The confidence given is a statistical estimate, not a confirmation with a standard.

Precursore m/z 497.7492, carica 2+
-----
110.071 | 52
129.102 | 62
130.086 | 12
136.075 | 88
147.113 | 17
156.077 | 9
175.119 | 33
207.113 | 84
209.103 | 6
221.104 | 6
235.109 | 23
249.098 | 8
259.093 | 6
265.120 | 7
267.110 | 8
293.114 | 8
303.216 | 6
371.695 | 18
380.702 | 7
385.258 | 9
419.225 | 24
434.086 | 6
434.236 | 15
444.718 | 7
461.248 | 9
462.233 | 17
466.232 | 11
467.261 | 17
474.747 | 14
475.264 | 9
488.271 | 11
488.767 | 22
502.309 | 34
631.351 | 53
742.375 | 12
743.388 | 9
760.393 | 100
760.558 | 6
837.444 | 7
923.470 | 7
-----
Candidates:
1) AYEEAQKR (0.99)
Modifications: none
Precursor mass error: -4.1 ppm
Backbone bonds with an ion: 6 of 7
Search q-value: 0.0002
Measured neutral mass: 993.484 Da
Order not fixed by the main ion series: A5-Q6
Matched peaks: Y immonium 136.075, y(1)+ 175.119, a(2)+ 207.113, b(2)+ 235.109, int EE 259.093, int YE-CO 265.120, int YE 293.114, y(2)+ 303.216, y(6)-H2O++ 371.695, y(6)++ 380.702, y(7)++ 462.233, y(4)+ 502.309, y(5)+ 631.351, y(6)-H2O+ 742.375, y(6)+ 760.393, y(7)+ 923.470

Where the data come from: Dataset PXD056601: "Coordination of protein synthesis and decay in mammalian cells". Derived from Mus musculus. Proteins were proteolysed with trypsin. The fragmentation method was HCD, and the measurements were made on Orbitrap Exploris 480.